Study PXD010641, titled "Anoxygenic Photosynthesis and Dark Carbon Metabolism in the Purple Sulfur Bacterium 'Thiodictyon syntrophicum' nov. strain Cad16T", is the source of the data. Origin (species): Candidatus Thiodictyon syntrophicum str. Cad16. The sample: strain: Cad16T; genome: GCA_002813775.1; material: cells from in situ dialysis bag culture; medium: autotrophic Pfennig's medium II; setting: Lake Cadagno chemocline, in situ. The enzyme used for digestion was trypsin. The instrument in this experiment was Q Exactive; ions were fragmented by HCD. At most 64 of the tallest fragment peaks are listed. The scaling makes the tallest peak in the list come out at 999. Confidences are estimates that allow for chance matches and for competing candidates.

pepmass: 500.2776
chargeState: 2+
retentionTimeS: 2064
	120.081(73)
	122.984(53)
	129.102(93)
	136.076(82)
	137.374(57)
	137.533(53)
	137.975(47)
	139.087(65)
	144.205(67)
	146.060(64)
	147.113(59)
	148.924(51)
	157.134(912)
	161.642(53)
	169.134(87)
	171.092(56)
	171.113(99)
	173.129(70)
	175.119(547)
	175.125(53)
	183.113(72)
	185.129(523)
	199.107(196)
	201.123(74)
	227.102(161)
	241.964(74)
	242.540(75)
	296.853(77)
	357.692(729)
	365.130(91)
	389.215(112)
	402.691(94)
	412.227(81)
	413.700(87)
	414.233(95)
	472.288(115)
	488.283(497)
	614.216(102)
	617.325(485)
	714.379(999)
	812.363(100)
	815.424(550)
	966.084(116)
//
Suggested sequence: AITPEVVDR
Posterior probability: 80%
Could also be: ALTPEELAR [20%]
Precursor neutral mass: 998.541 Da
Ion assignments for the leading candidate: 175.12 y1, 389.22 y3, 488.28 y4, 617.33 y5, 714.38 y6, 357.69 y6++, 815.42 y7, 185.13 b2, 157.13 a2, 171.11 int TP-CO, 199.11 int TP, 227.10 int PE